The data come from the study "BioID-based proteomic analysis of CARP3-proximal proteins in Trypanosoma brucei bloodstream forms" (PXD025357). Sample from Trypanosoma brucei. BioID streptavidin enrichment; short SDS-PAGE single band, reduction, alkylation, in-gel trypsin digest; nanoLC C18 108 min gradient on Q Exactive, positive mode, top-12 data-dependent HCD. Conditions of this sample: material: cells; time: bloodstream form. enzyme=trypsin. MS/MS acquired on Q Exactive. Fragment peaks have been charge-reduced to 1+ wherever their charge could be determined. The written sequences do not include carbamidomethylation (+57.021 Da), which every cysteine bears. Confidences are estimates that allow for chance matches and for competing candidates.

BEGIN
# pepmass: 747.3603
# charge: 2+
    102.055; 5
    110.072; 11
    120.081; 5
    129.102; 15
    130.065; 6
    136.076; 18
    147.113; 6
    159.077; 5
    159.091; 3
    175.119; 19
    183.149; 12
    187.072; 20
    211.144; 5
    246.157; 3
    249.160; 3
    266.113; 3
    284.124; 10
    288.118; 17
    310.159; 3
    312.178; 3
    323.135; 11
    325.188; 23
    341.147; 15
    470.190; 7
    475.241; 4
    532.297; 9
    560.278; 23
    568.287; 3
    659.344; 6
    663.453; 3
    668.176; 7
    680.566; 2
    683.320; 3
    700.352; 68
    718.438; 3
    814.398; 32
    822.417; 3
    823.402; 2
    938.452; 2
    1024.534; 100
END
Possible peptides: {"(pyro)-QATGEPLNPQYHR": 0.99}
Mods: cyclisation to pyroglutamate on the N-terminus
Precursor error: +0.1 ppm
Intensity explained: 79%
Protein match: carboxypeptidase Taq (Tb11.02.0100, Q386R0)
Taxon: Trypanosoma brucei
Observed mass: 1492.706 Da
Marked peaks: {"175.119": "y1", "312.178": "y2", "475.241": "y3", "700.352": "y5", "814.398": "y6", "1024.534": "y8", "284.124": "b3", "341.147": "b4", "470.190": "b5", "683.320": "y5-NH3", "568.287": "y9-H2O++", "266.113": "b3-H2O", "323.135": "b4-H2O", "159.077": "int(TG)", "183.149": "int(PL-CO)", "187.072": "int(GE)", "211.144": "int(PL)", "288.118": "int(TGE)", "325.188": "int(PLN)", "102.055": "immonium E", "110.072": "immonium H", "136.076": "immonium Y"}